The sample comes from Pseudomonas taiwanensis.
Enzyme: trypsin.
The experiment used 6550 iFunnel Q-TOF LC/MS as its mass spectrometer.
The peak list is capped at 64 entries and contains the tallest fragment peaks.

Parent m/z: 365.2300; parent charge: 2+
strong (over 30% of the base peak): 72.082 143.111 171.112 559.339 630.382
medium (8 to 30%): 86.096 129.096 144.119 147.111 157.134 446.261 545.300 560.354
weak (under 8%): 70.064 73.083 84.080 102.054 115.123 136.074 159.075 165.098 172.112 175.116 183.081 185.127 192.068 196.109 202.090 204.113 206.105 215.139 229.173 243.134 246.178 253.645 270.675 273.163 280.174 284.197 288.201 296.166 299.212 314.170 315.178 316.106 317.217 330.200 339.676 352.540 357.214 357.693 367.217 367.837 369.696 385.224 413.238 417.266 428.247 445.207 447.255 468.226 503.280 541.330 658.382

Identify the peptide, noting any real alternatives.
VAIEAVK
Confidence: 90%

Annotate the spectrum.
72.082 is imm. V; 84.080 is imm. K-NH3; 86.096 is imm. L/I; 102.054 is imm. E; 147.111 is y(1)+; 157.134 is internal AI-CO; 171.112 is b(2)+; 185.127 is internal AI; 215.139 is internal IE-CO; 243.134 is internal IE; 246.178 is y(2)+; 280.174 is y(5)++; 284.197 is b(3)+; 314.170 is internal AIE; 317.217 is y(3)+; 413.238 is b(4)+; 428.247 is y(4)-H2O+; 446.261 is y(4)+; 541.330 is y(5)-H2O+; 559.339 is y(5)+; 630.382 is y(6)+

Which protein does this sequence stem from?
Sodium-extruding oxaloacetate decarboxylase subunit alpha (oadA, A0ABR6V6G1), residues 128 to 134.

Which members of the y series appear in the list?
y1, y2, y3, y4, y5 and y6.

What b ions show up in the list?
b2, b3 and b4.